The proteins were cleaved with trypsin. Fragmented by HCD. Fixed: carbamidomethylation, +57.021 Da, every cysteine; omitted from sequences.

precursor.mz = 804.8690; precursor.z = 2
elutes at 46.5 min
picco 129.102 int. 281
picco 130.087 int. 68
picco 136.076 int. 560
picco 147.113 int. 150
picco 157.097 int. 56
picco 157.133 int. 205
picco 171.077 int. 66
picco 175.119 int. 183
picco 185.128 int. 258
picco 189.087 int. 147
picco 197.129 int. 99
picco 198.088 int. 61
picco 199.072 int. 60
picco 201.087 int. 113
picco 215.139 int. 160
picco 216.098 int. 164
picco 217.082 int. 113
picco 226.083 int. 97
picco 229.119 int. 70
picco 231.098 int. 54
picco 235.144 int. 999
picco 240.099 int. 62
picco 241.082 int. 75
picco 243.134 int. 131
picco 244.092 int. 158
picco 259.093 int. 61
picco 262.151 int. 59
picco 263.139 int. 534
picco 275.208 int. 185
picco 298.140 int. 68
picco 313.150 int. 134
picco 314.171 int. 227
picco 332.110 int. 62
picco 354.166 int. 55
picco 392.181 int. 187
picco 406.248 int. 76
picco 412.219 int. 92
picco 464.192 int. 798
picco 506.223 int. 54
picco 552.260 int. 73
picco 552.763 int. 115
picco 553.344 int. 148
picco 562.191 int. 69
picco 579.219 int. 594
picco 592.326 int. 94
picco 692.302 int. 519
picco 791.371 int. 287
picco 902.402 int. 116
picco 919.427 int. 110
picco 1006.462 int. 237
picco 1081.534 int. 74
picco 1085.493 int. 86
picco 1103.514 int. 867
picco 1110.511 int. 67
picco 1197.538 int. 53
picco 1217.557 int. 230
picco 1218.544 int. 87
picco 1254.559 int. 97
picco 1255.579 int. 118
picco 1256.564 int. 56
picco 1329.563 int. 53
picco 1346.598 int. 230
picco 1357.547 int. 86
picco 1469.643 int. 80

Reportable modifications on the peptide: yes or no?
Yes; deamidation on N10.

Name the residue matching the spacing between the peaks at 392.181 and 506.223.
The peaks are 114.042 apart, matching asparagine (N) with residue mass 114.043.

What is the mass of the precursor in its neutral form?
Evaluating 2 × (m/z − 1.00728) gives 1607.723 Da.

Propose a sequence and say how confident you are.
{"YVENPSQVLN(+0.98)CER": "99%"}

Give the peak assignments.
* 136.076 = Imm-Y
* 175.119 = y_1
* 198.088 = int(SQ-H2O)
* 216.098 = int(SQ)
* 226.083 = int(EN-H2O)
* 229.119 = int(VE)
* 235.144 = a_2
* 244.092 = int(EN)
* 263.139 = b_2
* 313.150 = int(PSQ)
* 392.181 = b_3
* 412.219 = int(PSQV)
* 464.192 = y_3
* 506.223 = b_4
* 552.260 = y_9++
* 562.191 = y_4-NH3
* 579.219 = y_4
* 692.302 = y_5
* 791.371 = y_6
* 902.402 = y_7-NH3
* 919.427 = y_7
* 1006.462 = y_8
* 1085.493 = y_9-H2O
* 1103.514 = y_9
* 1217.557 = y_10
* 1329.563 = y_11-NH3
* 1346.598 = y_11

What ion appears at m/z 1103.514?
You are looking at y_9 at m/z 1103.514, which corresponds to the last 9 residues (PSQVLNCER), charge 1+.

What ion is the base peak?
The identity of the m/z 235.144 peak is a_2: the first 2 residues (YV), charge 1+, minus CO.

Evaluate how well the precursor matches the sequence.
Using the theoretical m/z of 804.8698, one obtains an error of -0.9 ppm.

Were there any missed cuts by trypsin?
No site was missed.